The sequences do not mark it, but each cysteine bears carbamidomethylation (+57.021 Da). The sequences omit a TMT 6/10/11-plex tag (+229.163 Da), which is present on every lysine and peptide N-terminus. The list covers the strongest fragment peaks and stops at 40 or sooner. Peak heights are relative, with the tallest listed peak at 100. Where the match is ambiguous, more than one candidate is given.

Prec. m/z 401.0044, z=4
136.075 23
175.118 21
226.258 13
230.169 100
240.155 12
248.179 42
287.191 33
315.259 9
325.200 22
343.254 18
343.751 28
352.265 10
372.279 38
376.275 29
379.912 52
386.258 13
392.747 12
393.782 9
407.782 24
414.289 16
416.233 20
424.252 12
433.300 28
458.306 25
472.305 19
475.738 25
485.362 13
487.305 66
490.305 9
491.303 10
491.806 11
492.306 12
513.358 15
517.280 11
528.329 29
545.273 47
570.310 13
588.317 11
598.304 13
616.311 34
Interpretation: KVQEPQGK
ID confidence: probable, 90%
Chemical formula: C63[13C]12H128N15[15N]3O19; Calculated mass: 1599.9917 Da; Error: -2.0 ppm; Matched intensity: 24%; Cleavages seen: 5 of 7; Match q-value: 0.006; Protein match: Vitamin K epoxide reductase complex subunit 1 (VKORC1, Q9BQB6); Species: Homo sapiens; Observed mass: 1599.988 Da
Peak assignments: whole tag (230.169), b2++ (343.751), y1 (376.275), b3++ (407.782), y2 (433.300), b4++ (472.305)

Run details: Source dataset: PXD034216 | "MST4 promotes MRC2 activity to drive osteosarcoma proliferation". Sample: Homo sapiens. Proteins were cut into peptides with trypsin. MS2 spectra: HCD, acquired on Orbitrap Fusion.